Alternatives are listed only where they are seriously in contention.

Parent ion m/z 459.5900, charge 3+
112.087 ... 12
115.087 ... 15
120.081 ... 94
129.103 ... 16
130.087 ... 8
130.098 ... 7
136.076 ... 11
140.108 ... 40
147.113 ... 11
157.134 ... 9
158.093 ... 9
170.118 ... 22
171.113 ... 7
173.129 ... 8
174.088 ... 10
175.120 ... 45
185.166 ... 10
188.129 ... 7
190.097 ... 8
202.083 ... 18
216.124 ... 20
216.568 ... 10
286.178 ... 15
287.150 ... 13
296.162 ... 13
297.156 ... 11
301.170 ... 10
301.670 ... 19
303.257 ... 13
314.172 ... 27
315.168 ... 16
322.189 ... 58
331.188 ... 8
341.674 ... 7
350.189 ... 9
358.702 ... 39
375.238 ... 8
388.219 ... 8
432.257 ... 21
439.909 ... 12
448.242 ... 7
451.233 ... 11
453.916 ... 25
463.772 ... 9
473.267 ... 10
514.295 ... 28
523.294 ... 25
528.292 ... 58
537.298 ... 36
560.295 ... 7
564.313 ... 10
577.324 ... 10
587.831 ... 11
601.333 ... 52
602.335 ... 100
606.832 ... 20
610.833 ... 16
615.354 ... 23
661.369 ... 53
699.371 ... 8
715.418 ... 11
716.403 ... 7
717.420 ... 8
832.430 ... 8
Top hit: FRQQRPLEFR
Chance of being right: 0.99
PTMs: none; Calculated monoisotopic mass: 1375.7473 Da; Precursor mass error: +0.6 ppm; Backbone bonds with an ion: 9 of 9; Order taken from the database: none
Labelled peaks:
112.087 ... 12 R-NH3 immonium
115.087 ... 15 ?
120.081 ... 94 F immonium
129.103 ... 16 ?
130.087 ... 8 ?
130.098 ... 7 ?
136.076 ... 11 ?
140.108 ... 40 ?
147.113 ... 11 ?
157.134 ... 9 ?
158.093 ... 9 y1-NH3
170.118 ... 22 ?
171.113 ... 7 ?
173.129 ... 8 ?
174.088 ... 10 ?
175.120 ... 45 y1
185.166 ... 10 ?
188.129 ... 7 ?
190.097 ... 8 ?
202.083 ... 18 ?
216.124 ... 20 ?
216.568 ... 10 ?
286.178 ... 15 ?
287.150 ... 13 b2-NH3
296.162 ... 13 ?
297.156 ... 11 ?
301.170 ... 10 ?
301.670 ... 19 ?
303.257 ... 13 ?
314.172 ... 27 ?
315.168 ... 16 ?
322.189 ... 58 y2
331.188 ... 8 y5 2+
341.674 ... 7 ?
350.189 ... 9 b5-NH3 2+
358.702 ... 39 b5 2+
375.238 ... 8 ?
388.219 ... 8 ?
432.257 ... 21 ?
439.909 ... 12 ?
448.242 ... 7 ?
451.233 ... 11 y3
453.916 ... 25 parent-NH3 3+
463.772 ... 9 b7 2+
473.267 ... 10 y7 2+
514.295 ... 28 ?
523.294 ... 25 ?
528.292 ... 58 b8 2+
537.298 ... 36 y8 2+
560.295 ... 7 b4
564.313 ... 10 y4
577.324 ... 10 ?
587.831 ... 11 ?
601.333 ... 52 ?
602.335 ... 100 ?
606.832 ... 20 y9-NH3 2+
610.833 ... 16 ?
615.354 ... 23 y9 2+
661.369 ... 53 y5
699.371 ... 8 b5-NH3
715.418 ... 11 ?
716.403 ... 7 b5
717.420 ... 8 ?
832.430 ... 8 ?

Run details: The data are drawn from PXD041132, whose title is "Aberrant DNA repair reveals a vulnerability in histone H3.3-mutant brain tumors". The sample derives from Homo sapiens. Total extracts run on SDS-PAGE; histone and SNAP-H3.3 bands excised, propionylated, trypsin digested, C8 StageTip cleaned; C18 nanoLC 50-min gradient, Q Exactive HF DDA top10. Sample details: strain: U2OS; material: cells (histone gel bands from total extract). Protease used: trypsin. Instrument and fragmentation method: Q Exactive HF, HCD.